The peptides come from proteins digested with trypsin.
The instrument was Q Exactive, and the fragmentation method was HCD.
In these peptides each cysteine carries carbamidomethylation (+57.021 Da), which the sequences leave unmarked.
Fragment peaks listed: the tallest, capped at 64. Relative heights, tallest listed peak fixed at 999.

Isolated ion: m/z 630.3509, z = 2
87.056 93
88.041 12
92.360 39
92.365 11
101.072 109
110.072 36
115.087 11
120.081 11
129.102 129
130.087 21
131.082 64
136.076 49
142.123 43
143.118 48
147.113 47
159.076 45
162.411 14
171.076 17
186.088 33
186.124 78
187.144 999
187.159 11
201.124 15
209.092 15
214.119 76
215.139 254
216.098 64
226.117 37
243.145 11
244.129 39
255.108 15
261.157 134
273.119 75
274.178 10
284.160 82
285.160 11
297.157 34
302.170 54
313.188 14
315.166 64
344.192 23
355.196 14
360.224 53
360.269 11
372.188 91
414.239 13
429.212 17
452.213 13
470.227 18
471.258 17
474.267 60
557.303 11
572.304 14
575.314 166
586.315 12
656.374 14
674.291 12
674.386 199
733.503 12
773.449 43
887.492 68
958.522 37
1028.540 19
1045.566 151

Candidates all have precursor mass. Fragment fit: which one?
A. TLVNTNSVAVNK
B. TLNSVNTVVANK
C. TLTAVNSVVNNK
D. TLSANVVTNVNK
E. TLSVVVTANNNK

Candidate D, TLSANVVTNVNK. Series b and y, matched ions: 5 for A, 4 for B, 5 for C, 13 for D and 6 for E.

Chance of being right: 99%
Peak assignments: [(87.056, "imm N"), (129.102, "y1-H2O"), (130.087, "y1-NH3"), (131.082, "internal SA-CO"), (147.113, "y1"), (159.076, "internal SA"), (186.088, "internal AN"), (186.124, "internal NV-CO"), (187.144, "a2"), (201.124, "internal LS"), (214.119, "internal NV"), (215.139, "b2"), (216.098, "internal TN"), (243.145, "y2-H2O"), (244.129, "y2-NH3"), (255.108, "internal SAN-H2O"), (261.157, "y2"), (273.119, "internal SAN"), (274.178, "a3"), (284.160, "b3-H2O"), (297.157, "internal VTN-H2O"), (302.170, "b3"), (313.188, "internal NVV"), (315.166, "internal VTN"), (355.196, "b4-H2O"), (360.224, "y3"), (372.188, "internal SANV"), (429.212, "internal TNVN"), (470.227, "b5-NH3"), (471.258, "y9-NH3^2"), (474.267, "y4"), (557.303, "y5-H2O"), (575.314, "y5"), (586.315, "b6"), (656.374, "y6-H2O"), (674.386, "y6"), (773.449, "y7"), (887.492, "y8"), (958.522, "y9"), (1028.540, "y10-NH3"), (1045.566, "y10")]